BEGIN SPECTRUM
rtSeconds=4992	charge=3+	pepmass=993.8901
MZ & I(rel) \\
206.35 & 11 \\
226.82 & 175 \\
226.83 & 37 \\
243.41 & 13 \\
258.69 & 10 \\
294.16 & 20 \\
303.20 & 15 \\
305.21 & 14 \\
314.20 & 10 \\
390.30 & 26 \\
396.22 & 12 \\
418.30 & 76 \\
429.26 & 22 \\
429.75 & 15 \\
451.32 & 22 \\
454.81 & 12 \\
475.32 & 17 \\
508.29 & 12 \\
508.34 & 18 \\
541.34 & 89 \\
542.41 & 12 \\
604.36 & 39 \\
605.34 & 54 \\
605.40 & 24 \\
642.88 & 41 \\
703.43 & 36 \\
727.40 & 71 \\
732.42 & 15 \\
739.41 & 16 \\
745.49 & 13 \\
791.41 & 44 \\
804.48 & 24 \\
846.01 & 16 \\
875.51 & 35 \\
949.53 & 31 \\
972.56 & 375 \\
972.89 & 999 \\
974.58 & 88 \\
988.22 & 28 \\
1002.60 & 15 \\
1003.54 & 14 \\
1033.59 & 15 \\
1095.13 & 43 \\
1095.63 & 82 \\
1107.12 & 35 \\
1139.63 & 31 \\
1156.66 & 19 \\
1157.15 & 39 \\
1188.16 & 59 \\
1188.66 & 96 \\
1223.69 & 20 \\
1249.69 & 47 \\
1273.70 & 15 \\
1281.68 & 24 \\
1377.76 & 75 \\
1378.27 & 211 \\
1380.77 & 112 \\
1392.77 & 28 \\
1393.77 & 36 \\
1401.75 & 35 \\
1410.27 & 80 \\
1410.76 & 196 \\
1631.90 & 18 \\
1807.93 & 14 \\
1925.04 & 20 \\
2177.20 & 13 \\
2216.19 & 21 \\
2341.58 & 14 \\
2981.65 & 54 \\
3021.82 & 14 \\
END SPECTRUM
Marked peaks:
- 305.21: whole tag
- 390.30: a1+
- 418.30: b1+
- 475.32: b2+
- 541.34: y5-CH4SO+
- 604.36: b3+
- 605.34: y5+
- 642.88: b10++
- 703.43: b4+
- 727.40: y7-CH4SO+
- 791.41: y7+
- 804.48: b5+
- 846.01: b14++
- 875.51: b6+
- 972.56: parent-CH4SO+++
- 972.89: parent-CH4SO+++ iso1
- 974.58: b7+
- 988.22: parent-NH3+++
- 1003.54: y19++
- 1095.13: b19++
- 1095.63: b19++ iso1
- 1156.66: y23-CH4SO++
- 1157.15: y23-CH4SO++ iso1
- 1188.16: b21++
- 1188.66: y23++
- 1223.69: b22++
- 1249.69: y25-CH4SO++
- 1281.68: y25++
- 1631.90: y16-CH4SO+
Sequence: [TMTpro]-LGEVTAVPGRPIPVAQLADADALM[Oxidation]VR - high
Chemical formula: C125[13C]7H224N34[15N]2O39S
Calculated monoisotopic mass: 2978.6548 Da
Precursor error: -2.1 ppm
Bonds covered: 12 of 25
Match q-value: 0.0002
Precursor neutral mass: 2978.648 Da
Order taken from the database: P8-R10, P11-V14, A15-D19, A20-D21, L23-R26

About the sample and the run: The enzyme used for digestion was trypsin. MS used: Orbitrap Fusion Lumos.